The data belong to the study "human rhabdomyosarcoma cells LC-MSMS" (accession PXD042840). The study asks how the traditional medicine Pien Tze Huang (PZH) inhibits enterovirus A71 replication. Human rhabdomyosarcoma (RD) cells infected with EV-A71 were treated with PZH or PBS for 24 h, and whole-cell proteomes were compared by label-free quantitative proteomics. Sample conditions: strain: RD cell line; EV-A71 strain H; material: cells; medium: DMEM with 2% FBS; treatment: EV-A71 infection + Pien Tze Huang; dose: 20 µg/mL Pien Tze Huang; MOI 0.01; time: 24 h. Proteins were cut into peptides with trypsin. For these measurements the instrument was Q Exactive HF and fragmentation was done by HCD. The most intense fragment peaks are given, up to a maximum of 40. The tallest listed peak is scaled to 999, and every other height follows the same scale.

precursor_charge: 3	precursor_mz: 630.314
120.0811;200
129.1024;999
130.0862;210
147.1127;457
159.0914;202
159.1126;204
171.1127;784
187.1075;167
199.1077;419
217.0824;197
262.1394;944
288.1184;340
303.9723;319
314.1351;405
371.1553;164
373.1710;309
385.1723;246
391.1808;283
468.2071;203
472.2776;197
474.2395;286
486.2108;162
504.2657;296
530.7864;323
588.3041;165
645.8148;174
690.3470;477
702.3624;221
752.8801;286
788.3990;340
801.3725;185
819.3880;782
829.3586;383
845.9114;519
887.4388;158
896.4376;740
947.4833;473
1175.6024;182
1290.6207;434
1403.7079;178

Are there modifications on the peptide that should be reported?
Nope.

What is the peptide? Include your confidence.
PTDATLDDIKEWLEDK
Confidence: 99%

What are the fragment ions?
y1-H2O	129.1024
y2	262.1394
a2	171.1127
y6	819.3880
y15 2+	896.4376
y14 2+	845.9114
y5	690.3470
y7	947.4833
y1	147.1127
y10	1290.6207
b2	199.1077
b3	314.1351
b8	829.3586
int(TDA)	288.1184
y13 2+	788.3990
y8 2+	530.7864
y3-H2O	373.1710
y4	504.2657
y12 2+	752.8801
y3	391.1808
b4	385.1723
y11 2+	702.3624
y1-NH3	130.0862
b5-H2O	468.2071
immonium W	159.0914
int(TD)	217.0824
y6-H2O	801.3725
y9	1175.6024
y11	1403.7079
y10 2+	645.8148
y9 2+	588.3041
y15-H2O 2+	887.4388

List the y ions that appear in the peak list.
y1, y2, y3, y4, y5, y6, y7, y8, y9, y10, y11, y12, y13, y14 and y15.